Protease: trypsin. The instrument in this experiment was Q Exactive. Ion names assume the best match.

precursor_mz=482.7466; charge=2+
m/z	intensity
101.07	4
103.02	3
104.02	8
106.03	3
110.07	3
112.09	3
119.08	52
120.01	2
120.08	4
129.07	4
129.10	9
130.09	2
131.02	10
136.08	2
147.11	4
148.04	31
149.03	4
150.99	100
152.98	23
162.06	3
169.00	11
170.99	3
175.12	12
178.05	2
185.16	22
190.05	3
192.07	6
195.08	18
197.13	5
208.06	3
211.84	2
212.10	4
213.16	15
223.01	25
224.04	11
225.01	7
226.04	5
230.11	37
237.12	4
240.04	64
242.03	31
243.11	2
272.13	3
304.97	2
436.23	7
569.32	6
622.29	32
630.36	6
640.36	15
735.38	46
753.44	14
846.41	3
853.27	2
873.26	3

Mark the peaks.
101.07 [imm Q], 112.09 [imm R-NH3], 120.08 [imm F], 175.12 [y1], 212.10 [b2-H2O], 230.11 [b2], 272.13 [y2-NH3], 436.23 [y3], 622.29 [y5], 735.38 [y6], 846.41 [y7-NH3]

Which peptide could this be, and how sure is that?
TQLGEFNR, probability 95%